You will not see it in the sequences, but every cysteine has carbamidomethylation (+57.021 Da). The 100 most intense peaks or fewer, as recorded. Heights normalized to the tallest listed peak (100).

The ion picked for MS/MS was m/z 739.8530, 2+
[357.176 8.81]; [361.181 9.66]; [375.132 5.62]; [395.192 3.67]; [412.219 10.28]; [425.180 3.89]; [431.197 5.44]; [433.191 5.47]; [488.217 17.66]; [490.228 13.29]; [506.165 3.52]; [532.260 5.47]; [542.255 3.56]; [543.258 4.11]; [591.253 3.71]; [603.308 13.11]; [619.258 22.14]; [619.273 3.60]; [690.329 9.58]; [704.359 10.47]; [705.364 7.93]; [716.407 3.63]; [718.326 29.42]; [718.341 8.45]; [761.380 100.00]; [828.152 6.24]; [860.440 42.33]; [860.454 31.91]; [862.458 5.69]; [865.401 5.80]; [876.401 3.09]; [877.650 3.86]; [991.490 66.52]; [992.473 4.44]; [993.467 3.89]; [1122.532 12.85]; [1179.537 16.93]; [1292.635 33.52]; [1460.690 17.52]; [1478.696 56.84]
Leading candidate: GELGMMVGTLEEGR
Match confidence: almost certain
Molecular formula: C60H103N17O22S2 | Precursor mass error: +0.6 ppm | Matched intensity: 76% | Backbone bonds with an ion: 10 of 13 | Protein match: Capsid and scaffold protein (A0A6M4B771) | Precursor neutral mass: 1477.691 Da
Assignments:
- b4, 357.176
- y3, 361.181
- internal-ELGM, 431.197
- internal-LGMM, 433.191
- b5, 488.217
- y4, 490.228
- y5, 603.308
- b6, 619.258
- a7, 690.329
- y6, 704.359
- y6+i, 705.364
- b7, 718.326
- y7, 761.380
- y8, 860.454
- b9, 876.401
- y9, 991.490
- y10, 1122.532
- y11, 1179.537
- y12, 1292.635
- parent, 1478.696

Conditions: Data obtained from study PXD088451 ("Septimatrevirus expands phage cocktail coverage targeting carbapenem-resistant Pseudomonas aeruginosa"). The peptides result from digestion with trypsin. MS used: timsTOF HT.